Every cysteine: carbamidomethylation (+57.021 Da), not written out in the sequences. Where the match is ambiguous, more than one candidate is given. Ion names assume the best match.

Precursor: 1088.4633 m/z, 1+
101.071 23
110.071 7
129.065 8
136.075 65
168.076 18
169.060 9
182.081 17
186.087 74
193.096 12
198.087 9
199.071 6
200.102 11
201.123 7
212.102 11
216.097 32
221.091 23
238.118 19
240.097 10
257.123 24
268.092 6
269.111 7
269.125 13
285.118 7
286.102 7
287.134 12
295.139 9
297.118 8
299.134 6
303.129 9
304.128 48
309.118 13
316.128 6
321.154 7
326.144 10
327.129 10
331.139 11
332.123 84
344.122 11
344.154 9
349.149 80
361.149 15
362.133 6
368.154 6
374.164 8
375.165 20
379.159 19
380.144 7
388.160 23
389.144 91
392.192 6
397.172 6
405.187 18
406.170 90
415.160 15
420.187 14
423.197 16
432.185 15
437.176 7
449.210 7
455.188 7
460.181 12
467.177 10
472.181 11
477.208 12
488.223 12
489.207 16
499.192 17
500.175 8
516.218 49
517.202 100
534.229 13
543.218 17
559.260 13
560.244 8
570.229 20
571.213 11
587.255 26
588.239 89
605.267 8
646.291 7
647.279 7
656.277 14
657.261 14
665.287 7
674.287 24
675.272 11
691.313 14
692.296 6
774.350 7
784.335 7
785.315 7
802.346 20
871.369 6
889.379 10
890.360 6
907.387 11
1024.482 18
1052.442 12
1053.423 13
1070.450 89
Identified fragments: y1+ at 182.081, y2+ at 269.111, y3+ at 397.172, b2+ at 186.087, b3+ at 349.149, b4+ at 406.170, b5+ at 534.229, b6+ at 605.267, b7+ at 692.296, b9+ at 907.387, y3-H2O+ at 379.159, y6-H2O+ at 665.287, b5-H2O+ at 516.218, b5-NH3+ at 517.202, b6-H2O+ at 587.255, b6-NH3+ at 588.239, b7-H2O+ at 674.287, b7-NH3+ at 675.272, b8-H2O+ at 802.346, b9-H2O+ at 889.379, b9-NH3+ at 890.360, a1+ at 101.071, a3+ at 321.154, precursor-H2O+ at 1070.450, internal GY-CO at 193.096, internal SQ-H2O at 198.087, internal QA at 200.102, internal SQ at 216.097, internal GY at 221.091, internal GQA at 257.123, internal QAS-H2O at 269.125, internal SQS-H2O at 285.118, internal QAS at 287.134, internal SQS at 303.129, internal GQAS at 344.154, internal ASQS at 374.164, internal YGQA at 420.187, imm(Y) at 136.075
Hits:
  QGYGQASQSY (confidence 99%)
Elemental formula: C46H65N13O18
Calculated mass: 1087.4571 Da
From protein: TATA-binding protein-associated factor 2N (TAF15, Q92804)
Location: 26-35
Precursor neutral mass: 1087.456 Da

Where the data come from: The experiment did not involve protease digestion of the sample. MS used: Orbitrap Fusion Lumos.